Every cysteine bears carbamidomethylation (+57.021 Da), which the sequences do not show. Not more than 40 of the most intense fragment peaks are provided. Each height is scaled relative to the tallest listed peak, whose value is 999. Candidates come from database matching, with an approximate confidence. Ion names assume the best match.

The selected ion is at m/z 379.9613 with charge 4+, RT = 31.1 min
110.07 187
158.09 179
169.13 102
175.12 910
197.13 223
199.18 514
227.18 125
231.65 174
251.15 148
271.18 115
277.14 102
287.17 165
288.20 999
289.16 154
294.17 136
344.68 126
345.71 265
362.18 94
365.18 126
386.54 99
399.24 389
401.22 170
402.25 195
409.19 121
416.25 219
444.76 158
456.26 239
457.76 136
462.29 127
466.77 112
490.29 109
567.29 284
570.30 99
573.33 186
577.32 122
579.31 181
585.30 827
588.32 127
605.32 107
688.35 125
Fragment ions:
175.12 y1
288.20 y2
585.30 y5
588.32 y10^2+
227.18 b2
416.25 b7^2+
466.77 b8^2+
158.09 y1-NH3
271.18 y2-NH3
399.24 y3-H2O
456.26 y4-H2O
567.29 y5-H2O
579.31 y10-H2O^2+
457.76 b8-H2O^2+
199.18 a2
169.13 internal PV-CO
197.13 internal PV
294.17 internal HR
409.19 internal DHR
490.29 internal HRPV
110.07 H immonium
Best candidate: LLDHRPVTQ[Ammonia-loss]GEIR
Estimated probability: 0.75

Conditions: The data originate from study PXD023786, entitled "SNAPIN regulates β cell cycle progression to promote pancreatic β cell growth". Sampled organism(s): Mus musculus. Conditions of this sample: strain: Min6; material: pancreatic beta cell line cells; treatment: anti-Flag pull-down; extract: Flag immunoprecipitation eluate. Protease for the digest: trypsin. MS/MS on Orbitrap Fusion Lumos, fragmentation by HCD.